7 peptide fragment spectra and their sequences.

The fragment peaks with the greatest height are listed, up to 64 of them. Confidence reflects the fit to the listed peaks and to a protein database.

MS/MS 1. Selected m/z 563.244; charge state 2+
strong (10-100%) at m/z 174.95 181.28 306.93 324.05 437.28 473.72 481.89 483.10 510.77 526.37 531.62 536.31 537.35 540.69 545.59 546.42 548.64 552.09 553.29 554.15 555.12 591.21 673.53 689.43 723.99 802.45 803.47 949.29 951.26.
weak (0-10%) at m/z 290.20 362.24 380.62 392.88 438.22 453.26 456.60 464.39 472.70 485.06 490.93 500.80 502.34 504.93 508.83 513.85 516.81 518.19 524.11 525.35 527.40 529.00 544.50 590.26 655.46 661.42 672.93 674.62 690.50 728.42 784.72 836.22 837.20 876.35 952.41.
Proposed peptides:
* YC(+57.02)EHVFDR: high, 99%
Elemental formula: C49H68N14O15S
Calculated monoisotopic mass: 1124.4709 Da
Bonds covered: 7 of 7
Observed mass: 1124.473 Da
Fragment ions: 802.45 y6; 481.89 y7 2+; 673.53 y5; 437.28 y3; 536.31 y4; 951.26 b7; 554.15 p-H2O 2+; 803.47 y6 iso1; 689.43 b5; 174.95 y1; 324.05 b2; 537.35 y4 iso1; 674.62 y5 iso1; 836.22 b6; 952.41 b7 iso1; 690.50 b5 iso1; 453.26 b3; 290.20 y2; 438.22 y3 iso1; 661.42 a5; 590.26 b4; 655.46 y5-H2O

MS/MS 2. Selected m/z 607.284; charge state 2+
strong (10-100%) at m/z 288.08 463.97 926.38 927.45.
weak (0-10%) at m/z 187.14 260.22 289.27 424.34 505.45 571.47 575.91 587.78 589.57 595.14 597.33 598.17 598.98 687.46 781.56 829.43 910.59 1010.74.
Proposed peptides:
* TWPGGQYGYGK: fairly high, 90%
Elemental formula: C57H76N14O16
Calculated monoisotopic mass: 1212.5564 Da
Bonds covered: 1 of 10
Taxon: Serendipita vermifera
Observed mass: 1212.553 Da
Fragment ions: 926.38 y9; 463.97 y9 2+; 927.45 y9 iso1; 288.08 b2; 260.22 a2

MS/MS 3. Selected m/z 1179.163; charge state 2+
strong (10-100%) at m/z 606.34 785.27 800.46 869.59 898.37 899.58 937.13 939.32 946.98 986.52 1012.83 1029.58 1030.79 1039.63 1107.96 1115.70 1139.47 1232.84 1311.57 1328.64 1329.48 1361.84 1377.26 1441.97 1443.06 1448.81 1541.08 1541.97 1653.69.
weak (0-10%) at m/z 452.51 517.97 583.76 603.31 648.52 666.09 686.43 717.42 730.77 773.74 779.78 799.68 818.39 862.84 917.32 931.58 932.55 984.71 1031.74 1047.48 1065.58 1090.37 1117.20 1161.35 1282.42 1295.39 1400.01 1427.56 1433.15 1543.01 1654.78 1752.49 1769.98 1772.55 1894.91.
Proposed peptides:
* LSYTPAAIVLPNSVQDVETLVK: fairly high, 90%
Elemental formula: C107H177N25O34
Calculated monoisotopic mass: 2356.2890 Da
Bonds covered: 6 of 21
Taxon: Serendipita vermifera
Observed mass: 2356.311 Da
Fragment ions: 1328.64 y12; 1329.48 y12 iso1; 1441.97 y13; 1030.79 y9; 1029.58 b10; 1541.08 y14; 1541.97 y14 iso1; 1443.06 y13 iso1; 946.98 y18 2+; 931.58 y8; 1031.74 y9 iso1; 932.55 y8 iso1; 686.43 b7-H2O; 799.68 b8-H2O

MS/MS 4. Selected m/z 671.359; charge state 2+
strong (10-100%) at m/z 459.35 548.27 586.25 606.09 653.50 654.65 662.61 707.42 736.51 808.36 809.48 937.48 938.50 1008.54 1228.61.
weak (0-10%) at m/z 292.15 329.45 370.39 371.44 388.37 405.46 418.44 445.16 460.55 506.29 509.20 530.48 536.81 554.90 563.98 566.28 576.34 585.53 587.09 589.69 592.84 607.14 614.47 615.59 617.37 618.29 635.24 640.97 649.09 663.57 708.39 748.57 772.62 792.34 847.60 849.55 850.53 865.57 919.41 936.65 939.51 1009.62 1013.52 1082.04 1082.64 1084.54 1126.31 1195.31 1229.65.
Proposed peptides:
* IGYAETTFAQLK: high, 99%
Elemental formula: C62H96N14O19
Calculated monoisotopic mass: 1340.6976 Da
Bonds covered: 10 of 11
Taxon: Serendipita vermifera
Observed mass: 1340.703 Da
Fragment ions: 662.61 p-H2O 2+; 937.48 y8; 606.09 y5 or y11-H2O 2+; 1008.54 y9; 459.35 y4; 808.36 y7; 586.25 y10 2+; 707.42 y6; 938.50 y8 iso1; 736.51 b7; 809.48 y7 iso1; 1228.61 y11; 1082.64 b10; 635.24 b6; 1009.62 y9 iso1; 506.29 a5; 1229.65 y11 iso1; 919.41 y8-H2O; 460.55 y4 iso1; 617.37 b6-H2O; 388.37 y3

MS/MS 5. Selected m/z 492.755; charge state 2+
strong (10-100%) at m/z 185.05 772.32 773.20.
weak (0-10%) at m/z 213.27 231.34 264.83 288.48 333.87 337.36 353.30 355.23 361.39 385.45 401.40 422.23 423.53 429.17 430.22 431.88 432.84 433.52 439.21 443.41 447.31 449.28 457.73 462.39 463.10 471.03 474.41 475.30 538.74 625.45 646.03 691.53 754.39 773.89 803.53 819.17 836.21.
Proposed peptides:
* LVFSDEFK: high, 98%
Elemental formula: C47H69N9O14
Calculated monoisotopic mass: 983.4964 Da
Bonds covered: 2 of 7
Taxon: Serendipita vermifera
Observed mass: 983.495 Da
Fragment ions: 772.32 y6; 185.05 a2; 773.20 y6 iso1; 213.27 b2; 625.45 y5

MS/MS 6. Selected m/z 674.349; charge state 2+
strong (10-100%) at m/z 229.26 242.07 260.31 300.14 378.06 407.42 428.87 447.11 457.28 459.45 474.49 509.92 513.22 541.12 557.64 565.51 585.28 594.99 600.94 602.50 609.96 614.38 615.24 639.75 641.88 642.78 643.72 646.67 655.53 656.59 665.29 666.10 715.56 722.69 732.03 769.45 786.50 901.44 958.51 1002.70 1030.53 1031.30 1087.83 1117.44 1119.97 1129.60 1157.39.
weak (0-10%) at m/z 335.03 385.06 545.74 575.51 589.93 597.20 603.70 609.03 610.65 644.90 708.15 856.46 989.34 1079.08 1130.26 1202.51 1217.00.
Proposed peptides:
* MSVEDALQDVLK: high, 99%
Elemental formula: C57H98N14O21S
Calculated monoisotopic mass: 1346.6752 Da
Bonds covered: 10 of 11
Taxon: Serendipita vermifera
Observed mass: 1346.683 Da
Fragment ions: 602.50 y5; 474.49 y4; 615.24 b6-H2O; 715.56 y6; 1030.53 y9; 901.44 y8; 786.50 y7; 665.29 p-H2O 2+; 447.11 b4; 565.51 y10 2+; 1129.60 y10; 585.28 y5-NH3; 457.28 y4-NH3; 769.45 y7-NH3; 260.31 y2; 300.14 b3-H2O; 609.03 y11 2+; 856.46 b8-H2O; 989.34 b9; 603.70 y5 iso1

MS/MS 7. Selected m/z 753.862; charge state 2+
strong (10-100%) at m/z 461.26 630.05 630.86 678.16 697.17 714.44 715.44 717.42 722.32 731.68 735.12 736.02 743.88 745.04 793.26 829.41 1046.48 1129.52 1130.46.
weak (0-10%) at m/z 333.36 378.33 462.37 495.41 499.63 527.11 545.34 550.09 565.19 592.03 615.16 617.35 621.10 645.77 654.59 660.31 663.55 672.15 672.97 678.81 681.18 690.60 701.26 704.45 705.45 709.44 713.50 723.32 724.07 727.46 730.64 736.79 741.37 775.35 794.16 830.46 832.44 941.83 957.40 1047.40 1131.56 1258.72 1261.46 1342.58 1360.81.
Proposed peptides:
* TFEGDQDPGVQSVK: high, 99%
Elemental formula: C64H99N17O25
Calculated monoisotopic mass: 1505.6998 Da
Bonds covered: 8 of 13
Taxon: Serendipita vermifera
Observed mass: 1505.709 Da
Fragment ions: 714.44 y7; 630.05 y12 2+; 793.26 b7; 745.04 p-H2O 2+; 829.41 y8; 1129.52 y11; 715.44 y7 iso1; 461.26 y4; 1046.48 b10; 678.16 b6; 1130.46 y11 iso1; 660.31 b6-H2O; 794.16 b7 iso1; 830.46 y8 iso1; 1261.46 b12; 1047.40 b10 iso1; 957.40 y9; 1342.58 b13-H2O; 550.09 b5; 775.35 b7-H2O; 617.35 y6; 462.37 y4 iso1

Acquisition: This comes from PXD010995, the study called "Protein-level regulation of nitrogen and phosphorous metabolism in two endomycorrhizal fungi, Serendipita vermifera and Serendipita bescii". Species sampled: Serendipita vermifera MAFF 305830. The digest was prepared with trypsin. Low-resolution MS/MS; allow 0.5 m/z on fragment masses.